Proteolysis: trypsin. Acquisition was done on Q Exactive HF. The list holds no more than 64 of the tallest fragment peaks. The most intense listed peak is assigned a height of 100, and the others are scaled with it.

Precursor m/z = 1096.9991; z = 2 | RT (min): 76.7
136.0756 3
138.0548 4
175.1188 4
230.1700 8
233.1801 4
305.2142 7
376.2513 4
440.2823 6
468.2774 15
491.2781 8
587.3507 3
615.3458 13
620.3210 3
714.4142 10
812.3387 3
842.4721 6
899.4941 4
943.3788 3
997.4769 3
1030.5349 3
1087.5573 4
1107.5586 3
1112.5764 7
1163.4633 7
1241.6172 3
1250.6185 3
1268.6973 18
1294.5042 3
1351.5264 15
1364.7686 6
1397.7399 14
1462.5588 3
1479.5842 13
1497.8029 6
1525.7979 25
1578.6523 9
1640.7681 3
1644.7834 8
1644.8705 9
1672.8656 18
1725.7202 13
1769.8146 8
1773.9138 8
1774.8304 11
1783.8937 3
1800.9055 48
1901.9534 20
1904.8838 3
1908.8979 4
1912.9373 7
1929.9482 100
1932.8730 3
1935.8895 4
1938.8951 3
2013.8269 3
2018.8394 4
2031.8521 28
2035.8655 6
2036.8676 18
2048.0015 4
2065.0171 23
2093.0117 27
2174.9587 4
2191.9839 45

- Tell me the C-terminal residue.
  R (arginine).

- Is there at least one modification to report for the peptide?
  Yes. What should be reported: a TMTpro tag on the N-terminus and carbamidomethylation on C13.

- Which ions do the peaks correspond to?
  immonium Y (136.0756), y1 (175.1188), cleaved tag (305.2142), a1 (440.2823), b1 (468.2774), a2 (587.3507), b2 (615.3458), b3 (714.4142), y7 (812.3387), b4 (842.4721), b5 (899.4941), y8 (943.3788), b6 (1030.5349), b7 (1087.5573), y10 (1163.4633), b8 (1250.6185), y11 (1294.5042), y12 (1351.5264), y13-NH3 (1462.5588), y13 (1479.5842), y14 (1578.6523), y15 (1725.7202)

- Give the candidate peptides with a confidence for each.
  * [TMTpro]-YFVQGMGYMASSC[Carbamidomethyl]MTR (confidence 99%)